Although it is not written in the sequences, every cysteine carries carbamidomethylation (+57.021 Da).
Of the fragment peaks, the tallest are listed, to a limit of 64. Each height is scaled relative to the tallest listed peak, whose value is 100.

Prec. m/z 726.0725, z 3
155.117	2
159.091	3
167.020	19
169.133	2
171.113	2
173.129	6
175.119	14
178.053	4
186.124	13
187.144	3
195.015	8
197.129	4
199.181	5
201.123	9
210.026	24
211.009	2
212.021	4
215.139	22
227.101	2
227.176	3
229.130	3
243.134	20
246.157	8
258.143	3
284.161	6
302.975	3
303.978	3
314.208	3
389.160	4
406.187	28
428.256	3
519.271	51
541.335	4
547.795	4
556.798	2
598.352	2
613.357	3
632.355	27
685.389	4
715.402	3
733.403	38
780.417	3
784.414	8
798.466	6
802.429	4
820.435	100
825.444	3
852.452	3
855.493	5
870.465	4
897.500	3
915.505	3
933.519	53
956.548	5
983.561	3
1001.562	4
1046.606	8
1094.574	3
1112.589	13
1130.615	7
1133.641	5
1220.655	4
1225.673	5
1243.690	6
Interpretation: LEGKLGSLGTSSLLSTLLCAR
Confidence: firm
Modifications: only the fixed ones; Calculated monoisotopic mass: 2175.1933 Da; Precursor error: +1.1 ppm; Matched intensity: 78%; Cleavages seen: 17 of 20; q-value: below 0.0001; Protein match: Uncharacterized protein (LtaPh_2409100, A0A640KI98); Position in protein: 446-466; Protein's organism: Leishmania tarentolae; Neutral mass: 2175.196 Da; Order taken from the database: L1-E2, G3-L5
Ion assignments: 171.113 is internal LG, 173.129 is internal SL-CO, 175.119 is y1, 186.124 is internal GK, 199.181 is internal LL-CO, 201.123 is internal SL, 215.139 is a2, 227.176 is internal LL, 229.130 is y2-NH3, 243.134 is b2, 246.157 is y2, 258.143 is internal LGS, 314.208 is internal SLL, 389.160 is y3-NH3, 406.187 is y3, 519.271 is y4, 541.335 is b5, 556.798 is b12-H2O^2, 598.352 is b6, 632.355 is y5, 685.389 is b7, 733.403 is y6, 798.466 is b8, 802.429 is y7-H2O, 820.435 is y7, 855.493 is b9, 915.505 is y8-H2O, 933.519 is y8, 956.548 is b10, 1046.606 is y9, 1112.589 is b12-H2O, 1130.615 is b12, 1133.641 is y10, 1225.673 is b13-H2O, 1243.690 is b13

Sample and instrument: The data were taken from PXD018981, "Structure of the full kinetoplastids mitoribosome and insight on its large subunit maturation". The study covers Leishmania tarentolae and Trypanosoma cruzi cruzi. The sample was digested using trypsin. For these measurements the instrument was Q Exactive and fragmentation was done by HCD.